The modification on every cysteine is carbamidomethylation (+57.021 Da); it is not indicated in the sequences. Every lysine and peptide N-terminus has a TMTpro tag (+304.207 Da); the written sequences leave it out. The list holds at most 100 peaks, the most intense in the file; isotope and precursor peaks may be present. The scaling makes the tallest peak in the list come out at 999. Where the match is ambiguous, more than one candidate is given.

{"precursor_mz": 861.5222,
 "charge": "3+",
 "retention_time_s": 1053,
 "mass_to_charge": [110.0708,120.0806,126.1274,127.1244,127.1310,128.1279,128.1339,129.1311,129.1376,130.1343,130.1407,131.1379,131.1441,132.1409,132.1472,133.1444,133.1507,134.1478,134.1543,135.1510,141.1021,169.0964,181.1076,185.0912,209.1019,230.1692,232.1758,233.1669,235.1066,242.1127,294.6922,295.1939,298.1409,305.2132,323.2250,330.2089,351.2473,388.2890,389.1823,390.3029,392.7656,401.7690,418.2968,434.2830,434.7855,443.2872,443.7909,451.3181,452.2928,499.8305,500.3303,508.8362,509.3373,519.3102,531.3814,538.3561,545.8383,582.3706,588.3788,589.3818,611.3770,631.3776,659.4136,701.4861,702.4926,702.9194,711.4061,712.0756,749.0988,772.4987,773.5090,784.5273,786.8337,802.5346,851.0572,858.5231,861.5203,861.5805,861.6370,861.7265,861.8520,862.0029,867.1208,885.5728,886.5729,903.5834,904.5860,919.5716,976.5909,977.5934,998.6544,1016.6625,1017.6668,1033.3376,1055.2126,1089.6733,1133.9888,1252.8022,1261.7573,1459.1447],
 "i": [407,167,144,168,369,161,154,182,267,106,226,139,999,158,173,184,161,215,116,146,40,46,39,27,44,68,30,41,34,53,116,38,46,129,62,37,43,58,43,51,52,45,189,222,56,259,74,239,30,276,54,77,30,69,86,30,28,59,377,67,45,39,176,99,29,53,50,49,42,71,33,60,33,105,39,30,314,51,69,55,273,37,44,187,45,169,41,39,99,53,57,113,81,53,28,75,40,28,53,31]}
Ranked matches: {"LIGLTTIFSATALGFLAHK": 0.99}
Mods: only the fixed ones | Calculated mass: 2581.5493 Da | Mass error: -1.7 ppm | Intensity explained: 73% | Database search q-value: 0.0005 | From protein: Amine oxidase [flavin-containing] B (MAOB, P27338) | Taxon: Homo sapiens | Measured neutral mass: 2581.545 Da
Assigned peaks: 131.1441 (tag reporter), 110.0708 (H immonium), 588.3788 (y2), 127.1310 (tag reporter), 861.5203 (precursor 3+), 129.1376 (tag reporter), 451.3181 (y1), 130.1407 (tag reporter), 134.1478 (tag reporter), 418.2968 (b1), 885.5728 (b6-H2O), 133.1444 (tag reporter), 129.1311 (tag reporter), 659.4136 (y3), 132.1472 (tag reporter), 903.5834 (b6), 127.1244 (tag reporter), 120.0806 (F immonium), 133.1507 (tag reporter), 128.1279 (tag reporter), 132.1409 (tag reporter), 128.1339 (tag reporter), 135.1510 (tag reporter), 126.1274 (tag reporter), 131.1379 (tag reporter), 305.2132 (whole tag), 294.6922 (y2 2+), 134.1543 (tag reporter), 1016.6625 (b7), 130.1343 (tag reporter), 802.5346 (b5), 976.5909 (y6), 701.4861 (b4), 531.3814 (b2), 1017.6668 (b7 isotope), 1089.6733 (y7), 772.4987 (y4), 589.3818 (y2 isotope), 784.5273 (b5-H2O), 998.6544 (b7-H2O), 977.5934 (y6 isotope), 1261.7573 (y9), 390.3029 (a1), 886.5729 (b6-H2O isotope), 209.1019 (internal AH), 904.5860 (b6 isotope), 919.5716 (y5), 631.3776 (y9 2+), 181.1076 (internal AH-CO), 295.1939 (y2 2+ isotope), 330.2089 (y3 2+), 235.1066 (internal FS), 773.5090 (y4 isotope), 702.4926 (b4 isotope)

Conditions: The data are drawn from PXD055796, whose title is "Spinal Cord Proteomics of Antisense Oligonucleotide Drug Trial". Species of origin: Homo sapiens. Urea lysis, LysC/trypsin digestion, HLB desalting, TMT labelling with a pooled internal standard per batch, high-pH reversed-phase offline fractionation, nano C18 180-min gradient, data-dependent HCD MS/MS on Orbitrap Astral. The protein sample was treated with trypsin for digestion. Instrument: Orbitrap Astral, HCD.